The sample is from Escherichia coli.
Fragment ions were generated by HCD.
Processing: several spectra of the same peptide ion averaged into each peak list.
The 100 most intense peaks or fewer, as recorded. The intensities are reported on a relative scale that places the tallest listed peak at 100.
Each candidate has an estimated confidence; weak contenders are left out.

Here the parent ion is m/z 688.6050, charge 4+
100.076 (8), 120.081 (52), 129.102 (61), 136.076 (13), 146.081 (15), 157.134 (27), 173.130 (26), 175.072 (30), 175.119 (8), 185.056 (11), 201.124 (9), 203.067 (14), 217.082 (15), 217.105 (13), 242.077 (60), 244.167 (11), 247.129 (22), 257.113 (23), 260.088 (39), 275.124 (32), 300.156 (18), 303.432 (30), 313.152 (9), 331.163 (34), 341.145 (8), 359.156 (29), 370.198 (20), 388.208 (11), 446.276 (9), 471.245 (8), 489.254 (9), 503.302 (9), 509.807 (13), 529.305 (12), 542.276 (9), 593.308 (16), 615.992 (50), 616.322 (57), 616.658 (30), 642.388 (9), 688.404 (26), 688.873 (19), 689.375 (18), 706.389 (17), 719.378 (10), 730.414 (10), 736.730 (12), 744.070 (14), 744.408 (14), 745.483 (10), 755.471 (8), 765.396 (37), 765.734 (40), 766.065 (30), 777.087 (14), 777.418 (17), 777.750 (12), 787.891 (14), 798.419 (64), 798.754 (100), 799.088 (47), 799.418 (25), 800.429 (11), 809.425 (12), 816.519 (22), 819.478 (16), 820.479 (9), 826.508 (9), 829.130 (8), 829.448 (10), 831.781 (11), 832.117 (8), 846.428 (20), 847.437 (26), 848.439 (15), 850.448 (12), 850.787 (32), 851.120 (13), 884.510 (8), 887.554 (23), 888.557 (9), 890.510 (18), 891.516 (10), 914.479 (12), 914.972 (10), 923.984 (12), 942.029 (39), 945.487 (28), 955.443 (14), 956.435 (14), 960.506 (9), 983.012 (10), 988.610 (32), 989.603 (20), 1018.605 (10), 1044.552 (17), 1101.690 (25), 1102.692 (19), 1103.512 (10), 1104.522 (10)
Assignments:
175.119 y1
593.308 y5
706.389 y6
819.478 y7
890.510 y8
1018.605 y9
509.807 y9++
983.012 y17++
765.396 y20+++
850.448 y23+++
203.067 b2
260.088 b3
359.156 b4
489.254 y4-NH3
529.305 y5-CH4SO
642.388 y6-CH4SO
755.471 y7-CH4SO
826.508 y8-CH4SO
185.056 b2-H2O
242.077 b3-H2O
341.145 b4-H2O
175.072 a2
331.163 a4
120.081 imm. F
765.734 y20+++ iso1
766.065 y20+++ iso2
820.479 y7 iso1
850.787 y23+++ iso1
851.120 y23+++ iso2
891.516 y8 iso1
Best hit: DSGVVSELFDERNDAVKALLSM(ox)AIR (prob. 99%)
PTMs: oxidation on M22 | Molecular formula: C117H195N33O41S | Theoretical neutral mass: 2750.3909 Da | Protein's organism: Escherichia coli | Stretches of unproven order: D1-S2, S6-L8, F9-V16, S21-I24